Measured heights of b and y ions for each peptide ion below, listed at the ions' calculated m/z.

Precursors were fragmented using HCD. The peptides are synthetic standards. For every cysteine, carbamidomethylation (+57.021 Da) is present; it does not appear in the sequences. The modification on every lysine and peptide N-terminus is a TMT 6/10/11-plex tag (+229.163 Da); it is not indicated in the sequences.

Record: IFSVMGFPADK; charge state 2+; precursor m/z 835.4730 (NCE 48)
343.254 999 b1
376.276 869 y1
490.323 669 b2
562.340 80 y3
577.355 819 b3
659.393 430 y4
676.423 270 b4
806.461 50 y5
807.464 160 b5
863.482 40 y6
864.485 130 b6
994.523 20 y7
1011.553 20 b7

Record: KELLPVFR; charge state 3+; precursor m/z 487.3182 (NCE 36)
175.119 500 y1
259.658 40 y4(2+)
294.218 70 b1(2+)
322.187 50 y2
358.739 559 b2(2+)
415.281 549 b3(2+)
421.256 30 y3
471.823 999 b4(2+)
518.309 370 y4
520.349 310 b5(2+)
569.884 490 b6(2+)
587.428 20 b1
631.393 140 y5
643.418 140 b7(2+)
716.471 30 b2
744.477 140 y6
829.555 50 b3
873.519 120 y7
942.639 80 b4
1138.760 10 b6

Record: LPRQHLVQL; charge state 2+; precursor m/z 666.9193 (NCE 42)
132.102 60 y1
260.160 80 y2
343.254 539 b1
359.229 20 y3
362.737 90 b4(2+)
431.266 999 b5(2+)
487.809 769 b6(2+)
537.343 350 b7(2+)
596.408 120 b3
601.372 170 b8(2+)
609.372 40 y5
724.467 50 b4
861.526 170 b5
974.610 70 b6
990.584 310 y8
1073.678 30 b7

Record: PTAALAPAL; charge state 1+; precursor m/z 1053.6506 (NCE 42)
300.192 30 y3
327.223 20 b1
428.271 390 b2
499.308 829 b3
570.345 999 b4
683.429 240 b5
754.466 40 b6

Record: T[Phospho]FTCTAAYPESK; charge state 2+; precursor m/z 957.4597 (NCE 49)
376.276 749 y1
411.184 220 b1
463.308 999 y2
592.350 160 y3
689.403 859 y4
852.466 100 y5

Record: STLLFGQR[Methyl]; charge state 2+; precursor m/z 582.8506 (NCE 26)
189.135 999 y1
317.202 420 b1
374.215 150 y3
418.250 220 b2
521.283 280 y4
531.334 410 b3
634.367 180 y5
644.418 829 b4
747.451 210 y6
791.486 390 b5
848.508 529 b6
976.567 589 b7

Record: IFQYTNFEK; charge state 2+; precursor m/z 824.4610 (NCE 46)
343.254 999 b1
376.276 370 y1
490.323 609 b2
505.318 150 y2
618.381 509 b3
652.387 110 y3
766.430 60 y4
781.445 90 b4
867.477 50 y5
882.492 40 b5
996.535 40 b6
1030.541 20 y6

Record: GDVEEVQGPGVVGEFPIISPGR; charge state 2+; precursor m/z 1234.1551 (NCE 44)
175.119 170 y1
232.140 20 y2
287.192 70 b1
329.193 210 y3
402.219 999 b2
416.225 140 y4
501.287 260 b3
529.309 70 y5
630.330 579 b4
739.446 150 y7
759.372 689 b5
858.441 210 b6
886.515 120 y8
986.499 160 b7
1015.557 30 y9
1043.521 100 b8
1072.579 50 y10
1171.647 50 y11
1197.595 40 b10
1424.790 40 y14
1481.811 50 y15
1708.938 20 y17

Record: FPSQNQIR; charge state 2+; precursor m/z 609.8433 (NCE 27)
175.119 300 y1
288.203 30 y2
377.239 999 b1
416.262 20 y3
421.728 50 y7(2+)
474.291 10 b2
530.305 20 y4
561.323 40 b3
658.363 10 y5
689.382 70 b4
745.395 20 y6
803.425 30 b5
842.448 539 y7
931.484 70 b6
1044.568 50 b7

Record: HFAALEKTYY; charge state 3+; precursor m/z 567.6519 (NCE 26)
182.081 210 y1
257.652 190 b2(2+)
293.171 480 b3(2+)
328.690 779 b4(2+)
345.145 200 y2
367.229 170 b1
385.232 200 b5(2+)
446.192 40 y3
449.753 250 b6(2+)
514.298 160 b2
523.292 30 y6(2+)
585.335 370 b3
628.382 999 b7(2+)
656.372 819 b4
678.906 919 b8(2+)
760.437 250 b9(2+)
769.456 170 b5
803.450 380 y4
898.498 50 b6
932.493 470 y5
1045.577 150 y6
1116.614 100 y7

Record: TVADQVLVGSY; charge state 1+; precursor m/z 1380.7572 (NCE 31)
331.218 100 b1
430.286 150 b2
501.323 120 b3
616.350 719 b4
744.409 769 b5
843.477 959 b6
956.561 999 b7
1055.630 500 b8
1112.651 150 b9
1199.683 70 b10